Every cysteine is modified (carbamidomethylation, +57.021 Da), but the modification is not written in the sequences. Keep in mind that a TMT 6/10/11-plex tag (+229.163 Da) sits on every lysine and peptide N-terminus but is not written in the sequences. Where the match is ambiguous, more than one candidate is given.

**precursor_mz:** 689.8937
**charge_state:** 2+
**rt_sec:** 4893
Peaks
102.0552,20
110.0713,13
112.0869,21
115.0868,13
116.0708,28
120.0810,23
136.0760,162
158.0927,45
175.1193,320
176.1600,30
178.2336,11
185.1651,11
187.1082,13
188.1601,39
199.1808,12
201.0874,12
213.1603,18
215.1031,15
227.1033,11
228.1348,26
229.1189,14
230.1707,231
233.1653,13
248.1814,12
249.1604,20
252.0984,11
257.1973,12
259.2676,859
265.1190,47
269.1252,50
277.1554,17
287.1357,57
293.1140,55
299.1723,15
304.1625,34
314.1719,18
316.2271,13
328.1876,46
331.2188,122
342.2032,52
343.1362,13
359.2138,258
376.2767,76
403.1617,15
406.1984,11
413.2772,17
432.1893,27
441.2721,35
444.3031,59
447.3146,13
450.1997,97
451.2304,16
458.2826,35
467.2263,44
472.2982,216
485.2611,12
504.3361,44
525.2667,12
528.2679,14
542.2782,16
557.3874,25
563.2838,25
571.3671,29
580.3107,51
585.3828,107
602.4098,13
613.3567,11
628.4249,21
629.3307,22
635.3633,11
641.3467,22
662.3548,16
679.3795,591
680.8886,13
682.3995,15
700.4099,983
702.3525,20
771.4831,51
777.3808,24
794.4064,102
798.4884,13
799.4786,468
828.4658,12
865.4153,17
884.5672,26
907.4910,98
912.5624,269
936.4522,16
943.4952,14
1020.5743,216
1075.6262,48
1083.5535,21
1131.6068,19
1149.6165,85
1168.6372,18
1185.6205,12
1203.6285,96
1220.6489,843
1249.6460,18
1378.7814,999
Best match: ELIDVLYER (0.99)
Modified residues: only the fixed ones
Precursor error: +1.6 ppm
Share of listed intensity explained: 68%
Bond coverage: 8 of 8
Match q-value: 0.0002
Protein's organism: Bacillus subtilis
Neutral mass: 1377.773 Da
Residues the ladder does not order: none
Identified fragments:
175.1193  y1
304.1625  y2
467.2263  y3
580.3107  y4
679.3795  y5
794.4064  y6
907.4910  y7
1020.5743  y8
359.2138  b1
472.2982  b2
585.3828  b3
700.4099  b4
799.4786  b5
912.5624  b6
1075.6262  b7
158.0927  y1-NH3
287.1357  y2-NH3
450.1997  y3-NH3
563.2838  y4-NH3
662.3548  y5-NH3
777.3808  y6-NH3
682.3995  b4-H2O
331.2188  a1
444.3031  a2
557.3874  a3
771.4831  a5
884.5672  a6
680.8886  prec-H2O^2
1378.7814  prec
185.1651  internal VL-CO
187.1082  internal DV-CO
213.1603  internal VL
215.1031  internal DV
229.1189  internal ID
249.1604  internal LY-CO
265.1190  internal YE-CO
277.1554  internal LY
293.1140  internal YE
328.1876  internal IDV
342.2032  internal LID
406.1984  internal LYE
441.2721  internal LIDV
102.0552  imm(E)
112.0869  imm(R-NH3)
136.0760  imm(Y)
230.1707  intact tag

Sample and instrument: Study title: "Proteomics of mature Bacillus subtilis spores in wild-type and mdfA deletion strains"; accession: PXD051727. Taxonomy: Bacillus subtilis PY79. Recorded for this sample: strain: PY79; material: mature spores; extract: high pH reversed-phase peptide fraction; fraction: 2. Digestion protease: trypsin. The instrument was Orbitrap Fusion.